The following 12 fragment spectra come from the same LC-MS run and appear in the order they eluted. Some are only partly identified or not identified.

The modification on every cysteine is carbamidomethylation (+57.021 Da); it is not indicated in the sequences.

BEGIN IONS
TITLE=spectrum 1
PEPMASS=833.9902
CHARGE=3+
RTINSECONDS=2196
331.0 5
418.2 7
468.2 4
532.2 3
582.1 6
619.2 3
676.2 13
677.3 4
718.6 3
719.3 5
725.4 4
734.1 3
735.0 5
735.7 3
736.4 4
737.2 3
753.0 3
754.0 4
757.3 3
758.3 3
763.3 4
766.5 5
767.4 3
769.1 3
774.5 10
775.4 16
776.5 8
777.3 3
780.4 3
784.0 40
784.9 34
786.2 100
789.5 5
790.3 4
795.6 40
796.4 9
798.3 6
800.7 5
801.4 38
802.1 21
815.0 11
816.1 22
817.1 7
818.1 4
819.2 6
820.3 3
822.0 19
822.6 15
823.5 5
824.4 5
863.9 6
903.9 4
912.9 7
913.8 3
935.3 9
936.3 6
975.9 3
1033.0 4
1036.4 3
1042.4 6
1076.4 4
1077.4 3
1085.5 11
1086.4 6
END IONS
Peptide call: HT[Phospho]PNTSDNEGSDTEVCGSNSPSK
Conf.: 0.45
Also possible: HTPNTS[Phospho]DNEGSDTEVCGSNSPSK - 0.20; HTPNTSDNEGS[Phospho]DTEVCGSNSPSK - 0.15; HTPNT[Phospho]SDNEGSDTEVCGSNSPSK - 0.10
The site of the modification is ambiguous.
Peak assignments (first sequence): 331.0 = y3, 418.2 = y4, 532.2 = y5, 676.2 = y7, 677.3 = y7 isotope, 784.0 = b15-H3PO4^2, 801.4 = parent-H3PO4^3, 815.0 = b7-H2O, 816.1 = b7-NH3, 817.1 = b7-NH3 isotope, 863.9 = b16-H3PO4^2, 912.9 = b16^2, 935.3 = y9 or y18^2, 1036.4 = b20-H3PO4^2, 1085.5 = b20^2

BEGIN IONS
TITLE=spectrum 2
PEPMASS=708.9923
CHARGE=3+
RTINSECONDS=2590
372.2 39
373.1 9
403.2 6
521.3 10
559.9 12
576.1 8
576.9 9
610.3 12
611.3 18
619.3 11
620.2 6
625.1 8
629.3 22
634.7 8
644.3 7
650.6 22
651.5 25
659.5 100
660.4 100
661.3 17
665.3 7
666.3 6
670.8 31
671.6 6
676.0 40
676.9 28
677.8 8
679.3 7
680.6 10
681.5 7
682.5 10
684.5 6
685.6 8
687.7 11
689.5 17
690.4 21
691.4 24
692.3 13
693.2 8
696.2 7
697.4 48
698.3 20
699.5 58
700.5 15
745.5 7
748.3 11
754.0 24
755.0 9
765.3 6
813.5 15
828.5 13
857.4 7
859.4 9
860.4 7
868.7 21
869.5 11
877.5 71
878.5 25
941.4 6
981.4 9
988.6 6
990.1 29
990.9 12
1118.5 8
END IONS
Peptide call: KS[Phospho]PLIESTANM[Oxidation]ENNQPQK
Conf.: 0.90
Peak assignments: 372.2 = y3, 373.1 = y3 isotope, 521.3 = b5-H3PO4, 559.9 = y9^2, 619.3 = b5, 650.6 = b12-H3PO4^2 or b6-H3PO4, 676.0 = parent-H3PO4^3, 689.5 = y12^2, 690.4 = b12-H2O^2, 699.5 = b12^2, 748.3 = b6, 754.0 = y13^2, 813.5 = b14^2, 828.5 = b15-H3PO4^2, 857.4 = y7, 877.5 = b15^2, 941.4 = b17-H3PO4^2, 990.1 = b17^2 or y17-H2O^2, 1118.5 = y9

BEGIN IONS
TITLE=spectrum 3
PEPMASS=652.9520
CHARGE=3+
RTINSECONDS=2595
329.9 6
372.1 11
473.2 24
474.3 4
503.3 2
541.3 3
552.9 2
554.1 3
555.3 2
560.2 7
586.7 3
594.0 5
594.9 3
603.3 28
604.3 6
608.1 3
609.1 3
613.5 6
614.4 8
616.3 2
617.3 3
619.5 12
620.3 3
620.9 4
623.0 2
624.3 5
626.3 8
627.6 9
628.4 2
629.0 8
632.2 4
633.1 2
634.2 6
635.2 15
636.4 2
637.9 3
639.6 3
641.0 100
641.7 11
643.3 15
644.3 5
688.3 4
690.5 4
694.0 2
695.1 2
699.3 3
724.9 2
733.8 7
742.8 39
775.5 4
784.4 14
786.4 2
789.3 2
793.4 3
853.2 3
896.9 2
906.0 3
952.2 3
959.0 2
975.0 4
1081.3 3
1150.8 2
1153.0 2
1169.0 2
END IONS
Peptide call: AES[Phospho]PETSAVESTQSTPQK
Conf.: 0.85
Peak assignments: 372.1 = y3, 473.2 = y4, 474.3 = y4 isotope, 503.3 = y9^2, 541.3 = b10^2, 560.2 = y5, 594.0 = b5, 626.3 = b12-H2O^2, 635.2 = b12^2, 688.3 = y6, 695.1 = b6, 699.3 = b13^2, 742.8 = b14^2, 784.4 = b15-H2O^2, 789.3 = y7, 853.2 = b8, 906.0 = b17^2, 952.2 = b9, 1081.3 = b10

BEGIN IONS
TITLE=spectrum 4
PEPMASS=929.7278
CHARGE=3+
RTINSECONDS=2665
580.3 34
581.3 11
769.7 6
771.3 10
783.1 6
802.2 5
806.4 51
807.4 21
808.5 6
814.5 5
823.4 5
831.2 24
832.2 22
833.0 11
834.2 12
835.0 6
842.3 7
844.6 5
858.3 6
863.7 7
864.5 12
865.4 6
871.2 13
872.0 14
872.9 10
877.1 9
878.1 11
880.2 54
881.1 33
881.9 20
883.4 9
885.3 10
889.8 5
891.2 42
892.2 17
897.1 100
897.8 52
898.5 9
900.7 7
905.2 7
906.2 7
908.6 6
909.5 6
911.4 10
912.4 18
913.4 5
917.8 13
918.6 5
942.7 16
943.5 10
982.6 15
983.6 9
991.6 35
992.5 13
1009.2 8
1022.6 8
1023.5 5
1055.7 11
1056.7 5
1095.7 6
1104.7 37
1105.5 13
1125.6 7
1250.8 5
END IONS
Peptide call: SAEPTREPGAEAES[Phospho]GSESEPEPGPGPR
Conf.: 0.50
Also possible: SAEPTREPGAEAESGS[Phospho]ESEPEPGPGPR - 0.35
The site of the modification is ambiguous.
Peak assignments (first sequence): 580.3 = y6, 581.3 = y6 isotope, 771.3 = b7, 783.1 = y16-H3PO4^2, 806.4 = y8, 807.4 = y8 isotope, 834.2 = y24^3 or b17-H3PO4^2, 878.1 = b18-H3PO4^2, 883.4 = b17^2, 897.1 = parent-H3PO4^3, 911.4 = y19-H3PO4^2, 942.7 = b19-H3PO4^2, 982.6 = b19-H2O^2, 991.6 = b19^2, 1009.2 = y20^2, 1022.6 = y10, 1023.5 = y10 isotope, 1055.7 = b21-H3PO4^2, 1104.7 = b21^2, 1125.6 = b11, 1250.8 = y24^2

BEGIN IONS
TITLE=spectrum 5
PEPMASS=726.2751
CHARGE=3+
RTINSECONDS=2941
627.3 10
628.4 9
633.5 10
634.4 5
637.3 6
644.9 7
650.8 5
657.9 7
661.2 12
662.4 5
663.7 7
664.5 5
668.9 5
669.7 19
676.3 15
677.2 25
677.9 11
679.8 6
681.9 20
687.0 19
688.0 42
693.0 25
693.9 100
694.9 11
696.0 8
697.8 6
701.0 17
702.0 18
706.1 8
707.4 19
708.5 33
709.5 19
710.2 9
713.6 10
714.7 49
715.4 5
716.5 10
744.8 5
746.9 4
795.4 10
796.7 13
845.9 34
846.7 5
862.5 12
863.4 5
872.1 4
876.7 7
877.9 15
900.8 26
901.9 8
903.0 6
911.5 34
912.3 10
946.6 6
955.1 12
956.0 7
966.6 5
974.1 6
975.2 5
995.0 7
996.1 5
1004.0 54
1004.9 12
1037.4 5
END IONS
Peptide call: GLGQMTTNADT[Phospho]DGDS[Phospho]YKDK
Conf.: 0.35
Also possible: GLGQMTTNADTDGDS[Phospho]Y[Phospho]KDK - 0.15; GLGQMTT[Phospho]NADTDGDS[Phospho]YKDK - 0.10; GLGQMT[Phospho]TNADTDGDS[Phospho]YKDK - 0.10
The site of the modification is ambiguous.
Peak assignments (first sequence): 688.0 = y11^2, 693.9 = parent-H3PO4^3, 795.4 = y13^2, 845.9 = y14^2, 862.5 = y15-H3PO4^2, 911.5 = y15^2, 1004.0 = y17^2

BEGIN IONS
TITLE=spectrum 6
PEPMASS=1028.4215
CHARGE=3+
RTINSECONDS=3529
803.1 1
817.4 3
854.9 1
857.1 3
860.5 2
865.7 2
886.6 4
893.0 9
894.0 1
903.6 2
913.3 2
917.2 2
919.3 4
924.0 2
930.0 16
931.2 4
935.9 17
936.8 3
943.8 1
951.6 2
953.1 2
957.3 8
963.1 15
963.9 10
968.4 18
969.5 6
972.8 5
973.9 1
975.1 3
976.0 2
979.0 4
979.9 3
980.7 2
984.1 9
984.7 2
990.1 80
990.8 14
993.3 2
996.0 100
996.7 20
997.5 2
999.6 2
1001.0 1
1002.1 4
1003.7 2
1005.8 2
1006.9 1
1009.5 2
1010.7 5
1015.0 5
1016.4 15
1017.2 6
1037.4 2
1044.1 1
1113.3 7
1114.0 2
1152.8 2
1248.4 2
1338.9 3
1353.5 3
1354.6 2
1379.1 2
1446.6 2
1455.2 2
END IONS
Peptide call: T[Phospho]PEGRAS[Phospho]PALGSGHHDGSGDSLEMSSLDR
Conf.: 0.70
Also possible: T[Phospho]PEGRASPALGS[Phospho]GHHDGSGDSLEMSSLDR - 0.05
The site of the modification is ambiguous.
Peak assignments (first sequence): 893.0 = y26^3, 957.3 = b19-H2O^2, 968.4 = y28^3, 975.1 = b20-H3PO4^2, 996.0 = parent-H3PO4^3, 1113.3 = y22^2, 1353.5 = y13, 1354.6 = y13 isotope

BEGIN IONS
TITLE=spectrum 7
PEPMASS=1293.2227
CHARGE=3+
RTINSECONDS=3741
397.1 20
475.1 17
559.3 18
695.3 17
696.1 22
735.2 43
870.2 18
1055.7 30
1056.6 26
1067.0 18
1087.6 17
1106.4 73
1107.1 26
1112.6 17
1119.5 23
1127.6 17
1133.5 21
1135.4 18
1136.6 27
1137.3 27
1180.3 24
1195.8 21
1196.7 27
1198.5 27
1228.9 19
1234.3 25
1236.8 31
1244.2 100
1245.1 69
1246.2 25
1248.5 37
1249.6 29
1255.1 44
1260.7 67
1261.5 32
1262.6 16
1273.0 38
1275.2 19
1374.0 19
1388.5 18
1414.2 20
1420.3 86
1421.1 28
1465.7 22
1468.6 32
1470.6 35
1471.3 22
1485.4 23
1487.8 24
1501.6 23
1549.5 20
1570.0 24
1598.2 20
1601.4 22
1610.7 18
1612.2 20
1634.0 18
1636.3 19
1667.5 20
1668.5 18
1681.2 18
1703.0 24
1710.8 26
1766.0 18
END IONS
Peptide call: not identified

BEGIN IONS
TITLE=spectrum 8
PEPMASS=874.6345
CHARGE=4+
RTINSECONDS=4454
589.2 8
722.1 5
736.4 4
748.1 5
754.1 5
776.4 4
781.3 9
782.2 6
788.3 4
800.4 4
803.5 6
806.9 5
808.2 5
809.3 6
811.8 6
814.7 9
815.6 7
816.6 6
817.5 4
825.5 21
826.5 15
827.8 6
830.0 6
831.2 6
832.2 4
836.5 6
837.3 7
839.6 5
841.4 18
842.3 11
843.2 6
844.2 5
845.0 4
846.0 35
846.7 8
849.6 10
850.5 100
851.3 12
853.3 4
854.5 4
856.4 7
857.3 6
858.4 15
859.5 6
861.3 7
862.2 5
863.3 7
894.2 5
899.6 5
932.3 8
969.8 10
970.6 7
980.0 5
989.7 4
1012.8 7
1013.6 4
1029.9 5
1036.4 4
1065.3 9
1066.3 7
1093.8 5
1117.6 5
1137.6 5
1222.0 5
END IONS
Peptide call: YS[Phospho]GHDDLIRSDVS[Phospho]DISTHTVTYGNIEGNAAK
Conf.: 0.25
Also possible: YS[Phospho]GHDDLIRS[Phospho]DVSDISTHTVTYGNIEGNAAK - 0.20; YSGHDDLIRS[Phospho]DVS[Phospho]DISTHTVTYGNIEGNAAK - 0.15
The site of the modification is ambiguous.
Peak assignments (first sequence): 589.2 = y6, 850.5 = parent-H3PO4^4, 932.3 = b24^3, 969.8 = b25^3, 1036.4 = y10

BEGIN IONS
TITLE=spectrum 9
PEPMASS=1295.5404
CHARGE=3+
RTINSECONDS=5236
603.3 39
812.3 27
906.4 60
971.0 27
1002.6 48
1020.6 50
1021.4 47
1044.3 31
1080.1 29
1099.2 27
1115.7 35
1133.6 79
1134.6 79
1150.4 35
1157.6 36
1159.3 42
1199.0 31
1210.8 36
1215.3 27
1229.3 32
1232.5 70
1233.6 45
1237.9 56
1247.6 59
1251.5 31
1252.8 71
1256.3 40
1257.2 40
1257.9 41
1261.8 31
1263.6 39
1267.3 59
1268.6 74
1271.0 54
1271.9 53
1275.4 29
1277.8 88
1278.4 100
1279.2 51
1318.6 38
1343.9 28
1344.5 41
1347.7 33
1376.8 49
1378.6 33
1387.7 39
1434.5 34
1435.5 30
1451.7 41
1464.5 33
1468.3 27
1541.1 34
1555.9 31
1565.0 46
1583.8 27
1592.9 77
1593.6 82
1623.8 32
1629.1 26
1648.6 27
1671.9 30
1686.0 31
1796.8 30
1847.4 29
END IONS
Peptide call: S[Phospho]MSEDAGPQESNPSADDFTSESTSDVLNTSLETVTR
Conf.: 0.25
Also possible: SMS[Phospho]EDAGPQESNPSADDFTSESTSDVLNTSLETVTR - 0.25; SMSEDAGPQESNPS[Phospho]ADDFTSESTSDVLNTSLETVTR - 0.10; SMSEDAGPQESNPSADDFTS[Phospho]ESTSDVLNTSLETVTR - 0.10
The site of the modification is ambiguous.
Peak assignments (first sequence): 812.3 = y15^2, 906.4 = y8, 1020.6 = y9, 1044.3 = y19^2, 1133.6 = y10, 1159.3 = y21^2, 1215.3 = b12-H3PO4, 1232.5 = y11, 1233.6 = y11 isotope, 1237.9 = y23^2, 1343.9 = y25^2, 1347.7 = y12, 1376.8 = b26^2, 1451.7 = y27^2, 1583.8 = y30-H2O^2 or b30^2, 1592.9 = y30^2, 1686.0 = y32^2

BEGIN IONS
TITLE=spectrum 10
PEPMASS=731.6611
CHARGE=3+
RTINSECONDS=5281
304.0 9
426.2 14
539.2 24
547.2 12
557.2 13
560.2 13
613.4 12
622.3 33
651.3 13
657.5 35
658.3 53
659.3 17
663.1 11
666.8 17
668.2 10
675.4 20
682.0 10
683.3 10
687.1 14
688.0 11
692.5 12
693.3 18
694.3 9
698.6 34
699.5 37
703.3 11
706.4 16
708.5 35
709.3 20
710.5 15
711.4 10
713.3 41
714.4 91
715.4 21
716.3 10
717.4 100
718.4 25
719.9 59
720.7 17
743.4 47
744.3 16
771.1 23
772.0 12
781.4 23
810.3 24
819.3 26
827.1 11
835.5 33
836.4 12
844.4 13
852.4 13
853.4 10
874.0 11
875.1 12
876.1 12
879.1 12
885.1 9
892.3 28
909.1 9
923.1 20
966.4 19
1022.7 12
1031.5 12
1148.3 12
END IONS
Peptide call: S[Phospho]GSIVELLAGGGSSCSPVLS[Phospho]R
Conf.: 0.20
Also possible: SGS[Phospho]IVELLAGGGSSCSPVLS[Phospho]R - 0.15; SGS[Phospho]IVELLAGGGSS[Phospho]CSPVLSR - 0.15; S[Phospho]GSIVELLAGGGSS[Phospho]CSPVLSR - 0.10
The site of the modification is ambiguous.
Peak assignments (first sequence): 426.2 = b5-H3PO4, 622.3 = y12^2, 651.3 = y5, 657.5 = y13^2, 699.5 = parent-H3PO4^3, 714.4 = y14^2, 771.1 = y15^2, 781.4 = b8-H3PO4, 835.5 = y16^2, 885.1 = y17^2, 966.4 = b11-H3PO4, 1031.5 = y10-H3PO4

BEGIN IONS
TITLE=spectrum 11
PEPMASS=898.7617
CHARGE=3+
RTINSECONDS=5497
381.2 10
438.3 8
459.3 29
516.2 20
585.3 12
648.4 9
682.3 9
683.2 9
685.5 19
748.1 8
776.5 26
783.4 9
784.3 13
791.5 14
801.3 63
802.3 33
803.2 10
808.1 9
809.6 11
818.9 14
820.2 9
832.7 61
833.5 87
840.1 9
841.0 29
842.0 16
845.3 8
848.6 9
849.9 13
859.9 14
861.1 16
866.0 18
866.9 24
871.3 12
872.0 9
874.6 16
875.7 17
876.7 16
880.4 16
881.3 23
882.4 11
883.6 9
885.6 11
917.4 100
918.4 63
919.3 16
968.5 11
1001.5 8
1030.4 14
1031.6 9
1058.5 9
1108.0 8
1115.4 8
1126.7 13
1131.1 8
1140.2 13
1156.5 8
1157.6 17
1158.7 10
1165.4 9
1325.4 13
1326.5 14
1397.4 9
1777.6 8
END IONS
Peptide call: GIPLPTGDT[Phospho]S[Phospho]PEPELLPGDPLPPPK
Conf.: 0.50
Also possible: GIPLPT[Phospho]GDTS[Phospho]PEPELLPGDPLPPPK - 0.30; GIPLPT[Phospho]GDT[Phospho]SPEPELLPGDPLPPPK - 0.10
The site of the modification is ambiguous.
Peak assignments (first sequence): 381.2 = b4, 438.3 = y4, 459.3 = y9^2, 648.4 = y6, 685.5 = y13^2, 776.5 = b14^2, 784.3 = b15-H3PO4^2, 820.2 = y8, 832.7 = b15^2, 880.4 = b16-H2O^2, 917.4 = y9, 918.4 = y9 isotope, 1001.5 = b10-H3PO4, 1030.4 = y10 or y18^2, 1058.5 = y19^2, 1126.7 = y11-NH3, 1157.6 = y21^2, 1165.4 = y22-H3PO4^2, 1325.4 = b12, 1777.6 = b16

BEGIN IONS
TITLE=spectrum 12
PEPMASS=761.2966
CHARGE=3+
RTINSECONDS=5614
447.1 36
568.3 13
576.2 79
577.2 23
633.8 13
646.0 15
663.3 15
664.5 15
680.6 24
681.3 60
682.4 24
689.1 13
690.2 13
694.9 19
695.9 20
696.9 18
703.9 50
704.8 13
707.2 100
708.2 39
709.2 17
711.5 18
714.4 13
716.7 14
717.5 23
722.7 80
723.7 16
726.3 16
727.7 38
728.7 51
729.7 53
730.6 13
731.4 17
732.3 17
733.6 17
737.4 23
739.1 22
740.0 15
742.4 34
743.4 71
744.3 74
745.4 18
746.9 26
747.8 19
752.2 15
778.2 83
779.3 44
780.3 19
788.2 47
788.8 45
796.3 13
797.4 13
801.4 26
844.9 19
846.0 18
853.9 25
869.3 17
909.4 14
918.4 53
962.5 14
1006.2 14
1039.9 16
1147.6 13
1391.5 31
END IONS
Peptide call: S[Phospho]PESLSS[Phospho]PAMEDLAMEWGGK
Conf.: 0.70
Also possible: SPES[Phospho]LSS[Phospho]PAMEDLAMEWGGK - 0.20
The site of the modification is ambiguous.
Peak assignments (first sequence): 447.1 = y4, 568.3 = y10^2, 576.2 = y5, 577.2 = y5 isotope, 633.8 = y11^2, 681.3 = b6, 682.4 = b6 isotope, 690.2 = y6-NH3, 703.9 = b13-H3PO4^2, 707.2 = y6, 708.2 = y6 isotope, 728.7 = parent-H3PO4^3, 778.2 = y7, 779.3 = y7 isotope, 788.2 = b14^2, 801.4 = y14^2, 844.9 = y15^2 or b15-H2O^2, 853.9 = b15^2, 869.3 = b16-H3PO4^2, 909.4 = b16-H2O^2, 918.4 = b16^2, 962.5 = b17-H3PO4^2, 1039.9 = b18^2, 1391.5 = b12

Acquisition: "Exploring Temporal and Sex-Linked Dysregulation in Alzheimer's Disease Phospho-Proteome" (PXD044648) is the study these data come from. Origin (species): Mus musculus. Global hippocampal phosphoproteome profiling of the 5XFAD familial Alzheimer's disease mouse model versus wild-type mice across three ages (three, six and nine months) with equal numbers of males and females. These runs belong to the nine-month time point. Recorded for this sample: material: hippocampus; time: 9 months of age; extract: TiO2-enriched phosphopeptides. Protease used: trypsin. Spectra were recorded on LTQ Orbitrap Elite using CID fragmentation. MS2 resolution: low (0.5 m/z tolerance).